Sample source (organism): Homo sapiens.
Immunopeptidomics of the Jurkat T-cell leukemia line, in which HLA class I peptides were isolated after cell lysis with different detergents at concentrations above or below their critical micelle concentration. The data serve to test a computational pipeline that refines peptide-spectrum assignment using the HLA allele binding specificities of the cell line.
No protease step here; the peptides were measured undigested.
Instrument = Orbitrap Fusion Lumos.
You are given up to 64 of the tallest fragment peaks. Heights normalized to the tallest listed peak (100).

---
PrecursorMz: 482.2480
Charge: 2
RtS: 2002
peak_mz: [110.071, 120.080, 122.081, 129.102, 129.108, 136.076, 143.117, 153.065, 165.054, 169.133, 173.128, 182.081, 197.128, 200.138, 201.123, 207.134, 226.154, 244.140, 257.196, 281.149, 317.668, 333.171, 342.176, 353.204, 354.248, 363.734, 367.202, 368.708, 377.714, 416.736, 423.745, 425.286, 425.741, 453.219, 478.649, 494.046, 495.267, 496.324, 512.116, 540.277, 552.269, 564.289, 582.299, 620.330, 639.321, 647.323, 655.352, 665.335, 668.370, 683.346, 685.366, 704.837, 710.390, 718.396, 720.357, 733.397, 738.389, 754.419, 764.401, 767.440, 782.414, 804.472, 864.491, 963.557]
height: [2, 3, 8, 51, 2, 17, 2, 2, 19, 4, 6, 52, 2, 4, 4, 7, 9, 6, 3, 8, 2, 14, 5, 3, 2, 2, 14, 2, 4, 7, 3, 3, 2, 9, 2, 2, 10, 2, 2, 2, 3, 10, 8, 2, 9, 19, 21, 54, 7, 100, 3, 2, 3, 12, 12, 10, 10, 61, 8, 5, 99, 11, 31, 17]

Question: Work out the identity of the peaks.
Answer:
182.081  y(1)
281.149  y(2)
720.357  y(7)
244.140  b(2)
495.267  b(5)
582.299  b(6)
683.346  b(7)
342.176  b(7)++
782.414  b(8)
564.289  b(6)-H2O
665.335  b(7)-H2O
333.171  b(7)-H2O++
764.401  b(8)-H2O
655.352  a(7)
754.419  a(8)
173.128  internal TV-CO
201.123  internal TV
136.076  imm Y

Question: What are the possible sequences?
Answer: SRPPGSTVY
Confidence: 99%

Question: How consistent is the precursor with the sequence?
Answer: The deviation from the calculated m/z of 482.2483 is -0.7 ppm.

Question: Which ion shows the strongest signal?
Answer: The annotation at m/z 683.346 is b(7), which stands for the first 7 residues (SRPPGST), charge 1+.